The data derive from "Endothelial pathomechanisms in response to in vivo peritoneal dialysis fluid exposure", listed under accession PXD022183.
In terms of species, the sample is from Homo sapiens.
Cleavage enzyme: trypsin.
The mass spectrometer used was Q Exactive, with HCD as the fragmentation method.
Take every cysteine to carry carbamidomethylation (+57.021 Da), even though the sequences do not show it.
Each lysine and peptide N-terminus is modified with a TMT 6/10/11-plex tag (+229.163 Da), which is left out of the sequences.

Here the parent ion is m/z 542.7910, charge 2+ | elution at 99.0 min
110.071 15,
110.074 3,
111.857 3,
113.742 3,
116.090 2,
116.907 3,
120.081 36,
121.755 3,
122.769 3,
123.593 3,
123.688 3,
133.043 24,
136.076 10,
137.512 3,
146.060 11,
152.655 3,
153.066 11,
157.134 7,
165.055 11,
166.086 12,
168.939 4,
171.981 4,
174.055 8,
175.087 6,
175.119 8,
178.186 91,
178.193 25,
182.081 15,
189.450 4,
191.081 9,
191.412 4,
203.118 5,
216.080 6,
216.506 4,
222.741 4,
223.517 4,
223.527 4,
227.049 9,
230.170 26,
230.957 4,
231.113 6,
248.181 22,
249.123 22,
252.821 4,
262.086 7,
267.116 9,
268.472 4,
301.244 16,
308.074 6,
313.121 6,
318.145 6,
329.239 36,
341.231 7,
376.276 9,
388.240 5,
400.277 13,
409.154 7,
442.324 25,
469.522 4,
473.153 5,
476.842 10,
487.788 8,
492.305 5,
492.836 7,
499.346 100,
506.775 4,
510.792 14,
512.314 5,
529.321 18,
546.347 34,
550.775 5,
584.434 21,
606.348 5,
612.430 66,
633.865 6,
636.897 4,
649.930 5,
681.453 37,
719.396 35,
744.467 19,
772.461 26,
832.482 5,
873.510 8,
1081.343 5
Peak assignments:
166.086,y1 +F
313.121,y2 +M(ox)
473.153,y3 +C
329.239,b1 +V
442.324,b2 +L
499.346,b3 +G
612.430,b4 +L
772.461,b5 +C
249.123,y2-CH4SO
409.154,y3-CH4SO
301.244,a1
584.434,a4
744.467,a5
510.792,prec-CH4SO^2
120.081,imm F
133.043,imm C(cam)
230.170,intact tag
Peptide: VLGLCM(ox)F
Estimated confidence: 99%
Also possible: none found
Mods: oxidation on M6; Calculated monoisotopic mass: 1083.5660 Da; Matched intensity: 43%; Protein match: Mas-related G-protein coupled receptor member F (MRGPRF, Q96AM1); Taxon: Homo sapiens; Neutral mass: 1083.567 Da; Termini: one end was not made by the enzyme; Residues whose order the peaks leave open: none